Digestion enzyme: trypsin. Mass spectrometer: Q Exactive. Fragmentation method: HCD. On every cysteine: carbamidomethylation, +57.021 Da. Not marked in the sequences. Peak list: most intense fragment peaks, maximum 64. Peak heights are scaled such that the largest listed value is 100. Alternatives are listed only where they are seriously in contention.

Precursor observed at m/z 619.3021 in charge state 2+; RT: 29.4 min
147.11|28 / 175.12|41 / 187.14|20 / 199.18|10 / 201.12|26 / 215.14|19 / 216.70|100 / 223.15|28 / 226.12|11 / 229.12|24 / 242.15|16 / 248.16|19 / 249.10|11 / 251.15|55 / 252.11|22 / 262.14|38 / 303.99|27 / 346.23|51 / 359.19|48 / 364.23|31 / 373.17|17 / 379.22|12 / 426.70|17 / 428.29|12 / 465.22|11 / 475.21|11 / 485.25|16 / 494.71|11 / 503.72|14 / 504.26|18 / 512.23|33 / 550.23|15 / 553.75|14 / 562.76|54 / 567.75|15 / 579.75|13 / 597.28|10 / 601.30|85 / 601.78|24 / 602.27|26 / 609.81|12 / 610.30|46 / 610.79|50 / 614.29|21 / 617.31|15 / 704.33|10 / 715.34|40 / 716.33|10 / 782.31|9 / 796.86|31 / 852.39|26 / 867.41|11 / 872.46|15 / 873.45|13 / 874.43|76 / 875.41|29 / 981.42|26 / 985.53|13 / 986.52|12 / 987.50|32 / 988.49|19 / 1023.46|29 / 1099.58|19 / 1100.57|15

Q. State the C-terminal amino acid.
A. R (arginine).

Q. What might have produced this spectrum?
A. LTGNHTEFYR
Estimated probability: 0.99

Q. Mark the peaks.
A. y1 175.12, a2 187.14, b2 215.14, b5++ 262.14, y6++ 426.70, y7-NH3++ 475.21, y3 485.25, y8-NH3++ 503.72, y8++ 512.23, y9-H2O++ 553.75, y9++ 562.76, precursor-H2O++ 610.30, precursor-NH3++ 610.79, y4 614.29, y5 715.34, y6 852.39, y8 1023.46

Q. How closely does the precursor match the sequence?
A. We calculate m/z 619.3016, so the error is +0.7 ppm.